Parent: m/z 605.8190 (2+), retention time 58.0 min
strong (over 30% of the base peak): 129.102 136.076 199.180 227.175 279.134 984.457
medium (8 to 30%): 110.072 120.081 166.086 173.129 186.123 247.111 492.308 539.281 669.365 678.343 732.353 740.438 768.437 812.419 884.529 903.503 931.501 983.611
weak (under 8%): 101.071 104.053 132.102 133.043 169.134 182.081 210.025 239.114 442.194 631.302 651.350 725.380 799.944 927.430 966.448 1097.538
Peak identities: y1 +F at 166.086; y5 at 539.281; y7 +SV at 725.380; y8 +S at 812.419; y9 +N(+0.98) at 927.430; y10 +G at 984.457; y11 +I at 1097.538; b2 +II at 227.175; y10-H2O at 966.448; a2 at 199.180; F immonium at 120.081
First choice: IIGN(+0.98)SSVGKTSF [more likely than not] or LIGN(+0.98)SSVGKTSF [less likely]

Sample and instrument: Species sampled: Homo sapiens. Experimental condition: material: prefrontal cortex, sarkosyl-insoluble filament extract; clinical group: FTLD-TDP type C; extract: sarkosyl-insoluble, chymotrypsin digest; fraction: 4. The enzyme used for digestion was chymotrypsin. The instrument was Q Exactive Plus, and the fragmentation method was HCD.